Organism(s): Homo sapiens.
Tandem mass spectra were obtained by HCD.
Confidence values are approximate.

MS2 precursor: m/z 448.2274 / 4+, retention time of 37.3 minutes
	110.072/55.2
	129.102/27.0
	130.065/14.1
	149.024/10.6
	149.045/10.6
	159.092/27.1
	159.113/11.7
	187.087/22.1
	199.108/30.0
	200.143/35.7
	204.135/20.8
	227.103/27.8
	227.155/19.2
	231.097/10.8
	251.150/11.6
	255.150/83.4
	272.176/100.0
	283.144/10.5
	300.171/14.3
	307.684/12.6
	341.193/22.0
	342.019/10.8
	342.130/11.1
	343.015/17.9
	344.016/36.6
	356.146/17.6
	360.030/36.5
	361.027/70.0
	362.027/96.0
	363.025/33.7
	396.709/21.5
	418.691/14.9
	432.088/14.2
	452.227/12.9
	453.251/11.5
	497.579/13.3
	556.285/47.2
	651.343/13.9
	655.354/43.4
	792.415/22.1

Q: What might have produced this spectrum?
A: WIPEETEIHVSQHGK
Estimated confidence: 0.99

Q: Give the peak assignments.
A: y2 +GK 204.135, y3 +H 341.193, y5 +SQ 556.285, y6 +V 655.354, y7 +H 792.415, y7++ 396.709, y8++ +I 453.251, y13+++ 497.579, b2 +WI 300.171, y1-H2O 129.102, y4-NH3 452.227, a2 272.176, PEE internal 356.146, imm(H) 110.072, imm(W) 159.092